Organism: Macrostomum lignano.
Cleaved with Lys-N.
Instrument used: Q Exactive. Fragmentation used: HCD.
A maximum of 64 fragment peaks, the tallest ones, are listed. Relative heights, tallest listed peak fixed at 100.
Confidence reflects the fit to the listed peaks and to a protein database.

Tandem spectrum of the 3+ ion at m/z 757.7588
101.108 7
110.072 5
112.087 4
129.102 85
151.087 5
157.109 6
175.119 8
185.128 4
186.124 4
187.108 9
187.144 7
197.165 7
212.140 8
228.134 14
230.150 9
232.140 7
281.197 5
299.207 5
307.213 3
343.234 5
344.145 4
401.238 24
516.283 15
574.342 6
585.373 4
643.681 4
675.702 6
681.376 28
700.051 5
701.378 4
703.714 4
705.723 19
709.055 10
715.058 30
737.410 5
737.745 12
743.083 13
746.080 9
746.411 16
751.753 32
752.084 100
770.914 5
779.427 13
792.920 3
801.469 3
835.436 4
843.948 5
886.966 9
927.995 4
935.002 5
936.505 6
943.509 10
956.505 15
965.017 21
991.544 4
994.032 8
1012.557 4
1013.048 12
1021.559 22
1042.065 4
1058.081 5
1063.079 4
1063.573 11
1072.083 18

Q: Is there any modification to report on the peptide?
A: No modifications to list.

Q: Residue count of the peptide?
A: A total of 20 residues.

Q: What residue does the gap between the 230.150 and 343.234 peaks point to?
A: The difference is 113.084, which corresponds to leucine or isoleucine (L/I), residue mass 113.084.

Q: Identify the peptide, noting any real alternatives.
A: {"KTLGGKEIRQETENISVRGR": "99%"}

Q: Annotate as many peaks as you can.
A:
* 101.11 = a1
* 112.09 = imm. R-NH3
* 157.11 = y1-H2O
* 175.12 = y1
* 186.12 = internal GK
* 187.11 = internal SV
* 212.14 = b2-H2O
* 228.13 = internal NI
* 230.15 = b2
* 232.14 = y2
* 343.23 = b3
* 401.24 = y7^2
* 516.28 = y9^2
* 574.34 = y5
* 585.37 = b6
* 643.68 = y17^3
* 681.38 = y18^3
* 715.06 = y19^3
* 751.75 = p-H2O^3
* 752.08 = p-NH3^3
* 770.91 = y13-NH3^2
* 779.43 = y13^2
* 792.92 = b14^2
* 801.47 = y7
* 835.44 = y14-NH3^2
* 843.95 = y14^2
* 928.00 = y16-NH3^2
* 936.51 = y16^2
* 956.51 = y17-NH3^2
* 965.02 = y17^2
* 1012.56 = y18-H2O^2
* 1013.05 = y18-NH3^2
* 1021.56 = y18^2
* 1063.08 = y19-H2O^2
* 1063.57 = y19-NH3^2
* 1072.08 = y19^2